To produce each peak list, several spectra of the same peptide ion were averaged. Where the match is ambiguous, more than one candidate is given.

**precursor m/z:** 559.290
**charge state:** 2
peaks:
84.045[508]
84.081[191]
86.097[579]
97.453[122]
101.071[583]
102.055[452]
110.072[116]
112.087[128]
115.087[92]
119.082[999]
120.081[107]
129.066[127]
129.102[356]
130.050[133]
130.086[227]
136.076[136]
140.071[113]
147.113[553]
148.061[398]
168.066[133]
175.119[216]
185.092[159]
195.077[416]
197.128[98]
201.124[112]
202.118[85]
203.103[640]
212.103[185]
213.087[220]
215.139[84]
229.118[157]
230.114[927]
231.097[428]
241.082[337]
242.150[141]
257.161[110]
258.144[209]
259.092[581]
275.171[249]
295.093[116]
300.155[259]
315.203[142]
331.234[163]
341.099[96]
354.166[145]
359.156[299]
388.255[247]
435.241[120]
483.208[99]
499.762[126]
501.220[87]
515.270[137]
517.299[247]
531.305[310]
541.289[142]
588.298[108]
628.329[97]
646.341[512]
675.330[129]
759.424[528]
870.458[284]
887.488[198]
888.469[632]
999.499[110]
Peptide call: TQQ[Deamidated]IEELQK 95%
Formula: C47H80N12O19 | Calculated mass: 1116.5663 Da | Share of listed intensity explained: 51% | Bond coverage: 7 of 8 | Protein: Isocitrate lyase (aceA, P0A9G6) | Residues whose order the peaks leave open: T1-Q2
Identified fragments:
m/z 230.114: b2
m/z 888.469: y7
m/z 101.071: imm. Q
m/z 86.097: imm. L/I
m/z 147.113: y1
m/z 759.424: y6
m/z 646.341: y5
m/z 84.045: imm. E-H2O
m/z 102.055: imm. E
m/z 129.102: y1-H2O
m/z 359.156: b3
m/z 870.458: y7-H2O
m/z 275.171: y2
m/z 517.299: y4
m/z 388.255: y3
m/z 130.086: y1-NH3
m/z 213.087: b2-NH3
m/z 258.144: y2-NH3
m/z 84.081: imm. K-NH3
m/z 212.103: b2-H2O
m/z 499.762: y8-H2O^2+
m/z 257.161: y2-H2O
m/z 999.499: y8-NH3
m/z 628.329: y5-H2O
m/z 501.220: internal Q[Deamidated]IEE
m/z 202.118: a2

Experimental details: The sample was taken from Escherichia coli. Method used for fragmentation: HCD.